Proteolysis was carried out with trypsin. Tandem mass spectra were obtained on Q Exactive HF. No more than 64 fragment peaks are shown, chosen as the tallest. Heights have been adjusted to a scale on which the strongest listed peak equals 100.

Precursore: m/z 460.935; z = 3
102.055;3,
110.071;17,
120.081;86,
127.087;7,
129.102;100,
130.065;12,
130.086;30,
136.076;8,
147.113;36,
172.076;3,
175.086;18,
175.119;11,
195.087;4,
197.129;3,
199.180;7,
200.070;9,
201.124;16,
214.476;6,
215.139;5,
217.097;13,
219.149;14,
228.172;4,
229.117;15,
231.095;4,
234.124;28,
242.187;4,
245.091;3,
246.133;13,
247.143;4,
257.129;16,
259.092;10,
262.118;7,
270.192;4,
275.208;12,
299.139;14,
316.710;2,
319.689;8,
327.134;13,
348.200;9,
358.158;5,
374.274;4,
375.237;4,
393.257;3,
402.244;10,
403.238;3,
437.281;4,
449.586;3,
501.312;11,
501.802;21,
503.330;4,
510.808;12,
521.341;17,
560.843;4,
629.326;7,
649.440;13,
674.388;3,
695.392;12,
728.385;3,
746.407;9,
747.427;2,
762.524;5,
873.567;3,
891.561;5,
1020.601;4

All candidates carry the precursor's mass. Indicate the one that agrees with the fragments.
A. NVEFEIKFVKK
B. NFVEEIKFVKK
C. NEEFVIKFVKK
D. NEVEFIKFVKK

Option B. Ion types: b and y; matched: 7 for A, 10 for B, 6 for C and 6 for D.

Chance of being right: 0.99
Marked peaks:
m/z 147.113: y1
m/z 275.208: y2
m/z 374.274: y3
m/z 521.341: y4
m/z 649.440: y5
m/z 762.524: y6
m/z 891.561: y7
m/z 1020.601: y8
m/z 510.808: y8(2+)
m/z 262.118: b2
m/z 129.102: y1-H2O
m/z 130.086: y1-NH3
m/z 503.330: y4-H2O
m/z 316.710: y5-NH3(2+)
m/z 873.567: y7-H2O
m/z 437.281: y7-H2O(2+)
m/z 501.802: y8-H2O(2+)
m/z 245.091: b2-NH3
m/z 234.124: a2
m/z 358.158: int. VEE
m/z 375.237: int. KFV
m/z 102.055: imm(E)
m/z 120.081: imm(F)